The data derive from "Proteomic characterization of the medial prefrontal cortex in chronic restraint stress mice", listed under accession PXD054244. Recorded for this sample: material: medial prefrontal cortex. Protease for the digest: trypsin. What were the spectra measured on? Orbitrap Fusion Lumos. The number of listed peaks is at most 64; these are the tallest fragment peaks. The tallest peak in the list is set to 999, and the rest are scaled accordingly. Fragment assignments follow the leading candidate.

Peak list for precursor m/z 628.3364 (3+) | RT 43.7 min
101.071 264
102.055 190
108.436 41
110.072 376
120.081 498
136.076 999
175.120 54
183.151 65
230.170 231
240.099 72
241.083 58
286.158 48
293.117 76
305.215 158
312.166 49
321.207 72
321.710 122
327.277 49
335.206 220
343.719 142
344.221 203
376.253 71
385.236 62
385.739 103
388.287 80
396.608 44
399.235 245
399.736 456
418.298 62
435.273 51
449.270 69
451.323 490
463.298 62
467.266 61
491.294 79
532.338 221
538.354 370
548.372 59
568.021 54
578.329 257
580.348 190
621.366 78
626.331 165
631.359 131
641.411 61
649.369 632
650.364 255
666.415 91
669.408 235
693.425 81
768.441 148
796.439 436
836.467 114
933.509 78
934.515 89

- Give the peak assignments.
  451.323	y1
538.354	y2
666.415	y3
491.294	b1
578.329	b2
649.369	b3
796.439	b4
631.359	b3-H2O
463.298	a1
621.366	a3
768.441	a4
293.117	YE internal
101.071	Imm-Q
102.055	Imm-E
120.081	Imm-F
136.076	Imm-Y
305.215	whole tag

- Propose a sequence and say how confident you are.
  {"[TMTpro]-WSAFYEEQSK[TMTpro]": "99%"}
Probable co-eluting peptide: [TMTpro]-AFGLEQPPLPEAPGR [z=3] - y1 175.120, b3 580.348, y6 626.331, b4 693.425, y8 836.467